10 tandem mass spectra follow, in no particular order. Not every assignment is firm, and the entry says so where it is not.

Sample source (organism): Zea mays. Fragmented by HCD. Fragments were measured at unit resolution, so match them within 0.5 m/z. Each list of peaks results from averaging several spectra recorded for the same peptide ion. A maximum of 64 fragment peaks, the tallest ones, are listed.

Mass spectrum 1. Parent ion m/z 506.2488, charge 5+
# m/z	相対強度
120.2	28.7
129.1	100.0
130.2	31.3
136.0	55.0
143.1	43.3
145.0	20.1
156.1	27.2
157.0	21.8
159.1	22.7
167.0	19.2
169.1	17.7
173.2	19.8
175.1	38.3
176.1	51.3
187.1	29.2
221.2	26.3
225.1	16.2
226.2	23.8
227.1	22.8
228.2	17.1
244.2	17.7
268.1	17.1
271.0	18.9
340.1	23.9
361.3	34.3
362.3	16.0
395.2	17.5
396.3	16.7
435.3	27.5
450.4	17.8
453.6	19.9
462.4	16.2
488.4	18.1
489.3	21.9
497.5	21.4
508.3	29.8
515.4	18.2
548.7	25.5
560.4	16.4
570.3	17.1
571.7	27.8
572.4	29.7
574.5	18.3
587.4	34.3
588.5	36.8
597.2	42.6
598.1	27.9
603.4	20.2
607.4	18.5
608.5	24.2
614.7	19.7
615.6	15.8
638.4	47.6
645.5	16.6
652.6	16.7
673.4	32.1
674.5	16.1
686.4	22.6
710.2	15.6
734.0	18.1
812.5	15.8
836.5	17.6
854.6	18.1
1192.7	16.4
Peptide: GVAVGVSIHHVAC(cam)DDSSYTHFIR, probability 0.99
Intensity explained: 24%
Residues the ladder does not order: G1-S7, I8-H9, H10-S17, F21-I22
Peaks accounted for: y1 175.1, y3 435.3, y4 572.4, y5 673.4, y6 836.5, y14^2 854.6, b7 570.3, a2 129.1, imm. F 120.2, imm. Y 136.0, y5 M+1 674.5

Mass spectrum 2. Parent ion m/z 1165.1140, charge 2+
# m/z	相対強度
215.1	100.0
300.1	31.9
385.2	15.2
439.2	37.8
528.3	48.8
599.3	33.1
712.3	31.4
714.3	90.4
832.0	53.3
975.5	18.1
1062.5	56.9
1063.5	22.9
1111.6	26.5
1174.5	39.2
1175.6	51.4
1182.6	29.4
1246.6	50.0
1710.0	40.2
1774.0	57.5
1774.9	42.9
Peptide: ITLEVPSETIALSNM(ox)PVIEEK, probability 0.90
Intensity explained: 77%
Residues the ladder does not order: I1-T2, L3-V5, P6-I10, N14-M15, P16-K21
Peaks accounted for: y6 714.3, y8 975.5, y9 1062.5, y10 1175.6, y11 1246.6, y16 1774.0, b2 215.1, y5-18 599.3, b4-18 439.2, a3 300.1, a5 528.3, a7 712.3, y9 M+1 1063.5, y16 M+1 1774.9

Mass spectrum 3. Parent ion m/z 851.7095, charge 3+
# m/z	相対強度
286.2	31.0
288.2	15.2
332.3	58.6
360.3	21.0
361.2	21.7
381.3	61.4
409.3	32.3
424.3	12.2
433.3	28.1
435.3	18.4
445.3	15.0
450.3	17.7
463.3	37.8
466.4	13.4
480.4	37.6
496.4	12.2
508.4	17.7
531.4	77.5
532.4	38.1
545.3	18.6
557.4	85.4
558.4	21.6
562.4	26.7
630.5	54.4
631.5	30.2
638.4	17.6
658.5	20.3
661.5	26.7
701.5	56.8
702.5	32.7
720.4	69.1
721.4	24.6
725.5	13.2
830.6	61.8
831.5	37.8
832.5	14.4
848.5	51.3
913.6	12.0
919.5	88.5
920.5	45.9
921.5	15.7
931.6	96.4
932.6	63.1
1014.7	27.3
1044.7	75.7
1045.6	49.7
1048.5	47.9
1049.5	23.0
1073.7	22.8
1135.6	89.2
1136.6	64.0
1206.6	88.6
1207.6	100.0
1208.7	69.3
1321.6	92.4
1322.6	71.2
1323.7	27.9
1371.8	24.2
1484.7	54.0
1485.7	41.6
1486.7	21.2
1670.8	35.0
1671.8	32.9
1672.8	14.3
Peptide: GFGFVEFVDAYDASEAQYHMNR, probability 0.99
Intensity explained: 47%
Residues the ladder does not order: G1-F4, E6-V8, D9-A10, H19-R22
Peaks accounted for: y4 557.4, y5 720.4, y6 848.5, y7 919.5, y8 1048.5, y9 1135.6, y10 1206.6, y11 1321.6, y11^2 661.5, y12 1484.7, y14 1670.8, b4 409.3, b5 508.4, y6-18 830.6, y17-18^2 1014.7, y4 M+1 558.4, y5 M+1 721.4, y6-18 M+1 831.5, y7 M+1 920.5, y8 M+1 1049.5, y9 M+1 1136.6, y11 M+1 1322.6, y12 M+1 1485.7, y14 M+1 1671.8

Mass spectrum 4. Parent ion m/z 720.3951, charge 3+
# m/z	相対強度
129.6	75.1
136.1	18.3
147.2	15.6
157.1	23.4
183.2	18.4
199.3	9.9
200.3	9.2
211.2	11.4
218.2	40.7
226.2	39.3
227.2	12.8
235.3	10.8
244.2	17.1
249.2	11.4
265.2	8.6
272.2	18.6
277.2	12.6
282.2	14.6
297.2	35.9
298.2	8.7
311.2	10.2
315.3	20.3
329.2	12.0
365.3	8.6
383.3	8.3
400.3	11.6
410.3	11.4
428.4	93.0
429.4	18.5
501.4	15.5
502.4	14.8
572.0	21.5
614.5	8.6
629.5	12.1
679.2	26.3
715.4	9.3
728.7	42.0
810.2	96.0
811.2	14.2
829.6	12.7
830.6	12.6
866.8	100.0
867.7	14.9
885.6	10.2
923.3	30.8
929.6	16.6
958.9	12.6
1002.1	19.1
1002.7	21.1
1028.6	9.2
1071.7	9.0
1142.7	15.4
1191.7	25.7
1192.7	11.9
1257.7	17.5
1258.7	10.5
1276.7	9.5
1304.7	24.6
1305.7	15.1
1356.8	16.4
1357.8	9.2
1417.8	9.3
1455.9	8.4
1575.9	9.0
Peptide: GVSAILYVVDAADRDSVPIAK, probability 0.99
Intensity explained: 62%
Residues the ladder does not order: G1-V2, A12-D13, S16-V17, P18-I19
Peaks accounted for: y1 147.2, y2 218.2, y4 428.4, y6 614.5, y7^2 365.3, y8 885.6, y10 1071.7, y11 1142.7, y11^2 572.0, y12 1257.7, y12^2 629.5, y13 1356.8, y13^2 679.2, y14 1455.9, y14^2 728.7, y15^2 810.2, y17^2 923.3, y18^2 958.9, y19^2 1002.1, b2 157.1, b3 244.2, b4 315.3, b3-18 226.2, b4-18 297.2, a5 400.3, b5-18 or y4-18 410.3, y16^2 or b17^2 866.8, imm. Y 136.1, y4 M+1 429.4, y12 M+1 1258.7, y13 M+1 1357.8

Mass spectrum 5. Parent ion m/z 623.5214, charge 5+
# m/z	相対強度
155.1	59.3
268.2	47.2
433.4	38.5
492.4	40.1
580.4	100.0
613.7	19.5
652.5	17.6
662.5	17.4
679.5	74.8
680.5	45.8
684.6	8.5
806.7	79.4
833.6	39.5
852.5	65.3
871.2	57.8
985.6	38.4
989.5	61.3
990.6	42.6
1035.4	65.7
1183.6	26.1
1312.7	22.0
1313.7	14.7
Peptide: HPVVFVPGIVTGGLELWEGHHC(cam)AEGLFR, probability 0.90
Intensity explained: 73%
Residues the ladder does not order: H1-V4, P7-G8, I9-V10, T11-L14, E15-W17, G19-H20, C22-E24, G25-R28
Peaks accounted for: y4 492.4, y7 852.5, y8 989.5, y10 1183.6, y11 1312.7, y14^2 871.2, y18^2 1035.4, b4 433.4, b5 580.4, b6 679.5, b8 833.6, y18-18^3 684.6, b6-17 662.5, b19-18^2 985.6, y8 M+1 990.6, y11 M+1 1313.7

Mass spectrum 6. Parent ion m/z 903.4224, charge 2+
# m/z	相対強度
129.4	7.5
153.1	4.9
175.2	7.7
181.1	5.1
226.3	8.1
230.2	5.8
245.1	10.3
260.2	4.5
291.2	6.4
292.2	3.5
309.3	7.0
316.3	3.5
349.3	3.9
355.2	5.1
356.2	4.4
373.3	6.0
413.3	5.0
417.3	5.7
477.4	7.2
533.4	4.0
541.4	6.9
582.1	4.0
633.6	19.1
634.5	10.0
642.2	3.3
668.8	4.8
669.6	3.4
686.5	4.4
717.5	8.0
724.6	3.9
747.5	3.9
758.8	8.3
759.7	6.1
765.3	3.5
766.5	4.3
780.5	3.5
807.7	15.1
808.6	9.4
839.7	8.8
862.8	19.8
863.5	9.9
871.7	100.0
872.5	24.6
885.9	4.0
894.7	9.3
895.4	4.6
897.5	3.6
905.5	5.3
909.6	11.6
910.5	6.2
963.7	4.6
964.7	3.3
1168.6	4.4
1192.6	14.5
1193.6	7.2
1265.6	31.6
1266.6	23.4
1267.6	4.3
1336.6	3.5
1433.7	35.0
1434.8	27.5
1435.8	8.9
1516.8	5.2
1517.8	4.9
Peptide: KPM(ox)PAPGSDEYAELER, probability 0.99
Intensity explained: 38%
Residues the ladder does not order: G7-D9, Y11-E13, L14-E15
Peaks accounted for: y1 175.2, y3 417.3, y6 780.5, y7 909.6, y10 1168.6, y11 1265.6, y11^2 633.6, y12 1336.6, y12^2 668.8, y13 1433.7, y13^2 717.5, y15^2 839.7, b2 226.3, b3 373.3, b5 541.4, b9 897.5, b3-18 355.2, prec-18^2 894.7, y7 M+1 910.5, y11 M+1 1266.6, y13 M+1 1434.8

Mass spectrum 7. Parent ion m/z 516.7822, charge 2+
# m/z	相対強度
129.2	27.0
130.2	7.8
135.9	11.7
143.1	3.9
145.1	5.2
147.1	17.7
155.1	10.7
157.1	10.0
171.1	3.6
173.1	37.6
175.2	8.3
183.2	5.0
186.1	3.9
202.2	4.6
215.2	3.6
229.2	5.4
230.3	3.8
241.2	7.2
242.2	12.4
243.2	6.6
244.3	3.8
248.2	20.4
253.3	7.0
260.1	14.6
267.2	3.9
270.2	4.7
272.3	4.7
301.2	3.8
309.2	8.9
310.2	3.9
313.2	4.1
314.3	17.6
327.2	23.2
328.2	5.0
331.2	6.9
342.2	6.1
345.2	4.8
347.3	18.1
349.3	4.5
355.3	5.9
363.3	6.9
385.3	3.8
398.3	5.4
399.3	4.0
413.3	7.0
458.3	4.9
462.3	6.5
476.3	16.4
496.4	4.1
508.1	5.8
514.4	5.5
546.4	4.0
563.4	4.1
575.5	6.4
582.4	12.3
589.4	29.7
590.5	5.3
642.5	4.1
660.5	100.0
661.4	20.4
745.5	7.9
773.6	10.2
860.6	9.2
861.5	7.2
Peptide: GDSIALEVTK, probability 0.99
Intensity explained: 57%
Residues the ladder does not order: G1-D2
Peaks accounted for: y1 147.1, y2 248.2, y3 347.3, y4 476.3, y5 589.4, y6 660.5, y7 773.6, y8 860.6, b2 173.1, b3 260.1, y1-18 129.2, y4-18 458.3, y6-18 642.5, b2-18 155.1, b3-18 242.2, b4-18 355.3, a2 145.1, a4 345.2, y5 M+1 590.5, y6 M+1 661.4

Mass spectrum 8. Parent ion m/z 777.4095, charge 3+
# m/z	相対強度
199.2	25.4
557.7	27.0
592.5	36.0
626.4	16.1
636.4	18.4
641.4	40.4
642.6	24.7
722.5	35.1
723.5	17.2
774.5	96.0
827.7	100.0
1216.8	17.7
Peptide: HTLHTSPPWGSELLEAINSLK, probability 0.60
Peaks accounted for: y7 774.5, y11 1216.8, y15^2 827.7, b10^2 557.7, b13^2 722.5, b11-18^2 592.5

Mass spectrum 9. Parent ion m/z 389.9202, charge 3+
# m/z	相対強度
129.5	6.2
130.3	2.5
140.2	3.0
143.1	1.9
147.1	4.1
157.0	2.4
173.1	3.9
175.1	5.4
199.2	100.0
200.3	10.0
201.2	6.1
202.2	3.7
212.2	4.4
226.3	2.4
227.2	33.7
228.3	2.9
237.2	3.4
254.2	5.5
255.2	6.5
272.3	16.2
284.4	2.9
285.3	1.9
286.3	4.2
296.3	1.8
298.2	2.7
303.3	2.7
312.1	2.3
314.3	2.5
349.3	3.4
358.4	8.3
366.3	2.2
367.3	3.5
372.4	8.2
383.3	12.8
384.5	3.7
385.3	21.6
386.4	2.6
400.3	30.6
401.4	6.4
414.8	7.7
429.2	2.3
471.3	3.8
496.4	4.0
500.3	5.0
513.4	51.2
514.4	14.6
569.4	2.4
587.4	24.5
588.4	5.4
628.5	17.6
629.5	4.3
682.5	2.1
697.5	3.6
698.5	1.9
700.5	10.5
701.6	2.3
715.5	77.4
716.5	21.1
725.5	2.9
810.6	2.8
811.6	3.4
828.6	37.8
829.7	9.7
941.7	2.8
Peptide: ILLLSDLPRK, probability 0.99
Intensity explained: 70%
Residues the ladder does not order: none
Peaks accounted for: y1 147.1, y2 303.3, y3 400.3, y4 513.4, y5 628.5, y6 715.5, y6^2 358.4, y7 828.6, y7^2 414.8, y8 941.7, y8^2 471.3, b2 227.2, y2-17 286.3, y3-17 383.3, y4-17 496.4, y6-18 697.5, y7-18 810.6, a2 199.2, y3-17 M+1 384.5, y3 M+1 401.4, y4 M+1 514.4, y5 M+1 629.5, y6-18 M+1 698.5, y6 M+1 716.5, y7 M+1 829.7

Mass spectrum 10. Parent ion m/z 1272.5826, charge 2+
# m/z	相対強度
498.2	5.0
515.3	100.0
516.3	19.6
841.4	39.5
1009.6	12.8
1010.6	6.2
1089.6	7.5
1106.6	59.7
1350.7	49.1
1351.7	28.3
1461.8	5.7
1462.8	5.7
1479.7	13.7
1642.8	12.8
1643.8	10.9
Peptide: GPAQGFSAWYEPFPPAPGGDPNER, probability 0.90
Intensity explained: 100%
Residues the ladder does not order: G1-W9, P12-F13, P15-A16, P17-D20, P21-R24
Peaks accounted for: y4 515.3, y8 841.4, y10 1009.6, y11 1106.6, y13 1350.7, y14 1479.7, y15 1642.8, y4-17 498.2, y11-17 1089.6, y14-18 1461.8, y14-17 1462.8, y4 M+1 516.3, y10 M+1 1010.6, y13 M+1 1351.7, y15 M+1 1643.8